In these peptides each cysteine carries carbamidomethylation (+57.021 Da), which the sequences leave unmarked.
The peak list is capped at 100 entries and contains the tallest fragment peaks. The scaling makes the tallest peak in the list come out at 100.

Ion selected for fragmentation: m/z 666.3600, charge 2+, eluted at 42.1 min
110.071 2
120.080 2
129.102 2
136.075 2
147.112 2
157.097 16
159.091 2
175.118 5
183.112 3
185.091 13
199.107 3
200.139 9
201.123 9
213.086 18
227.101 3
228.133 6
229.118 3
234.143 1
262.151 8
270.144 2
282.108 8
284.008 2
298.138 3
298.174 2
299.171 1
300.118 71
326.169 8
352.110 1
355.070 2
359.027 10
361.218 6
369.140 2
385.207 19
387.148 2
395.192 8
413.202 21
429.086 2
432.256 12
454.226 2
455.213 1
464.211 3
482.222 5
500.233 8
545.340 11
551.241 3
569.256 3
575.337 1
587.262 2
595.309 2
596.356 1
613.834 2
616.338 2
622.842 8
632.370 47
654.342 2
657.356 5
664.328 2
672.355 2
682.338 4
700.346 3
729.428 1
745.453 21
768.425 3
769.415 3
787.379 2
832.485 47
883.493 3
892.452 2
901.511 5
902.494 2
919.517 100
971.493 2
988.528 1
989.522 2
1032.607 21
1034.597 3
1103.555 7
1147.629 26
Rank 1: SPDLSSLSLAVSR [almost certain]
Modified residues: none | Precursor neutral mass: 1330.705 Da | Order taken from the database: none
Ion assignments:
| m/z | ion |
|---|---|
| 157.097 | a_2 |
| 175.118 | y_1 |
| 183.112 | int. LS-H2O |
| 185.091 | b_2 |
| 201.123 | int. LS |
| 213.086 | int. PD |
| 229.118 | int. DL |
| 262.151 | y_2 |
| 282.108 | b_3-H2O |
| 300.118 | b_3 |
| 326.169 | int. PDL |
| 361.218 | y_3 |
| 385.207 | a_4 |
| 395.192 | b_4-H2O |
| 413.202 | b_4 |
| 432.256 | y_4 |
| 482.222 | b_5-H2O |
| 500.233 | b_5 |
| 545.340 | y_5 |
| 569.256 | b_6-H2O |
| 587.262 | b_6 |
| 613.834 | y_12-H2O++ |
| 622.842 | y_12++ |
| 632.370 | y_6 |
| 657.356 | precursor-H2O++ |
| 672.355 | a_7 |
| 682.338 | b_7-H2O |
| 700.346 | b_7 |
| 745.453 | y_7 |
| 787.379 | b_8 |
| 832.485 | y_8 |
| 901.511 | y_9-H2O |
| 902.494 | y_9-NH3 |
| 919.517 | y_9 |
| 971.493 | b_10 |
| 1032.607 | y_10 |
| 1147.629 | y_11 |

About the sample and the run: The sample under study is from Homo sapiens. The peptide ions were fragmented by HCD.